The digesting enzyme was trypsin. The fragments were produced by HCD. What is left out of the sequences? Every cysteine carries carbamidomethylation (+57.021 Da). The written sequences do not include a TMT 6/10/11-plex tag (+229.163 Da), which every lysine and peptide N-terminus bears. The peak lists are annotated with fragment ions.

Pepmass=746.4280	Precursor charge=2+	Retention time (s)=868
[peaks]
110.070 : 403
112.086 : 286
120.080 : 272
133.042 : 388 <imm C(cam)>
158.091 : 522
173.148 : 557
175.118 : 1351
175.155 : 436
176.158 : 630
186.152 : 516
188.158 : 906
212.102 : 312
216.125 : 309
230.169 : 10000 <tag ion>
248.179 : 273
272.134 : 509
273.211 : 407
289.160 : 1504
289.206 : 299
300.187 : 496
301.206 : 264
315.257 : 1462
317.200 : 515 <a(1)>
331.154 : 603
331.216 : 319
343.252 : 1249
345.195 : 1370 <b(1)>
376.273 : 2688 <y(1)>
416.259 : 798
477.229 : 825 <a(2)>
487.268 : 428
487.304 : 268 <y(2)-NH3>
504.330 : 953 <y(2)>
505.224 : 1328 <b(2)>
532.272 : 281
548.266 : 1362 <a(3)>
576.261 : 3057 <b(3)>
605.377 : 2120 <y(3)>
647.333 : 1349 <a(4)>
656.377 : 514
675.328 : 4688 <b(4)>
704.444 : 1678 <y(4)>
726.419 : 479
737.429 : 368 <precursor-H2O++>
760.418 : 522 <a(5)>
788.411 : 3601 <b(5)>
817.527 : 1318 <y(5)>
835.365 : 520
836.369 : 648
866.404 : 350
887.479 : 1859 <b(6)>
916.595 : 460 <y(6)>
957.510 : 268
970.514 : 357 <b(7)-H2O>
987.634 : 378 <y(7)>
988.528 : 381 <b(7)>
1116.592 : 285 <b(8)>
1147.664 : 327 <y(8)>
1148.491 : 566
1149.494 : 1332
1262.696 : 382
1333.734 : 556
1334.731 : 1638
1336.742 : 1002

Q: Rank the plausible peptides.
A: DCAVIVTQK
Est. probability: 99%

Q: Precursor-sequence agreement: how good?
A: Theory gives m/z 746.4339; the error is then -7.9 ppm.

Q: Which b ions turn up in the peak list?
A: b1, b2, b3, b4, b5, b6, b7 and b8.

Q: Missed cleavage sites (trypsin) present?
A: Missed sites: 0.

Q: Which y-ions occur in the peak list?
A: y1, y2, y3, y4, y5, y6, y7 and y8.